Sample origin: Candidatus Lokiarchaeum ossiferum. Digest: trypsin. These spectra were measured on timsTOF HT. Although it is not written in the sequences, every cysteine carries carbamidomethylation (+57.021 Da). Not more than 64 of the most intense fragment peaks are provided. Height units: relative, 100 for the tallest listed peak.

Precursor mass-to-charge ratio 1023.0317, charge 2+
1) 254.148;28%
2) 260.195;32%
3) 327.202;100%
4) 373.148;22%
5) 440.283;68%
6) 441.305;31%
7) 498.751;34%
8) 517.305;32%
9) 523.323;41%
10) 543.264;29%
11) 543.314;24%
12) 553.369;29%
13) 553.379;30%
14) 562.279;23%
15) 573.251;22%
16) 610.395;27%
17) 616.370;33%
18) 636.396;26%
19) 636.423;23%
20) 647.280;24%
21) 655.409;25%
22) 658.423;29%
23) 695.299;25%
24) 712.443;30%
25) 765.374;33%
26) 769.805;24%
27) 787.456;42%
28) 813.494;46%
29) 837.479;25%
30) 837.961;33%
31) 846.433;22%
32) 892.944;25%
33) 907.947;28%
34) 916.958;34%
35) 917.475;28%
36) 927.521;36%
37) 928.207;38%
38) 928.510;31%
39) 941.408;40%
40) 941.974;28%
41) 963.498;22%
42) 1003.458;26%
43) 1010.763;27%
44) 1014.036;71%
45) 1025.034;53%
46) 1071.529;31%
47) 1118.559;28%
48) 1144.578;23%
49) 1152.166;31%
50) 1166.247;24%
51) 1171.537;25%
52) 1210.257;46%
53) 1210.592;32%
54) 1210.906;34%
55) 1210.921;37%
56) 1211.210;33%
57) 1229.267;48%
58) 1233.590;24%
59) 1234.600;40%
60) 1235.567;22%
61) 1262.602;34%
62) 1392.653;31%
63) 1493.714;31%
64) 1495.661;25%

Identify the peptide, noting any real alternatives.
{"IVNIITGTDSEDEGVLELK": "99%"}

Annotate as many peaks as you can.
mz,ion
260.195,y2
327.202,b3
440.283,b4
553.369,b5
636.396,b6-H2O
658.423,y6
787.456,y7
907.947,y17-H2O^2+
916.958,y17^2+
927.521,b9
1014.036,prec-H2O^2+
1118.559,y10
1233.590,y11

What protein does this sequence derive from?
GTP-binding protein (NEF87_000831, A0ABY6HM06), residues 41 to 59.

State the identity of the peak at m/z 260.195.
mz=260.195; ion=y2; description=the last 2 residues (LK), charge 1+